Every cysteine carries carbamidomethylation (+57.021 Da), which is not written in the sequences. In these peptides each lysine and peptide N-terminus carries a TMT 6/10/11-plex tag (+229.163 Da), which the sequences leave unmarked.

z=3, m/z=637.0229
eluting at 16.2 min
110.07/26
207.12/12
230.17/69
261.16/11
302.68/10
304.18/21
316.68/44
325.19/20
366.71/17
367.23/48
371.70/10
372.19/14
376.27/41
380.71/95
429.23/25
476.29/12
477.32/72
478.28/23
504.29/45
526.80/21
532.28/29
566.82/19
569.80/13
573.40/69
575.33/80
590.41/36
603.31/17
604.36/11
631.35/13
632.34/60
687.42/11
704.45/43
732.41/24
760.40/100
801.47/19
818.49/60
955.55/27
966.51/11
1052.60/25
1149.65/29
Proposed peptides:
1. HHQQPPHNNLTK: 0.99
Mods: only the fixed ones; Elemental formula: C78[13C]8H135N25[15N]2O22; Bond coverage: 11 of 11; From protein: Pleckstrin homology domain-containing family A member 6 (Plekha6, Q7TQG1)
Fragment annotation:
376.27 → y1
477.32 → y2
590.41 → y3
704.45 → y4
818.49 → y5
955.55 → y6
478.28 → y6 2+
1052.60 → y7
526.80 → y7 2+
1149.65 → y8
575.33 → y8 2+
367.23 → b1
504.29 → b2
632.34 → b3
316.68 → b3 2+
760.40 → b4
380.71 → b4 2+
429.23 → b5 2+
603.31 → b8 2+
687.42 → y4-NH3
801.47 → y5-NH3
566.82 → y8-NH3 2+
371.70 → b4-H2O 2+
372.19 → b4-NH3 2+
476.29 → a2
604.36 → a3
732.41 → a4
631.35 → prec-NH3 3+
110.07 → imm. H
230.17 → whole tag

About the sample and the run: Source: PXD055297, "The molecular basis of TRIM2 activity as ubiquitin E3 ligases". Species in the dataset: Homo sapiens and Mus musculus. Experimental condition: method: TMT isobaric labelling, high pH reversed-phase fractionation, nanoLC-MS/MS DDA; fraction: fraction 10. Enzymatic digestion was performed using trypsin. Fragment ions were generated by HCD.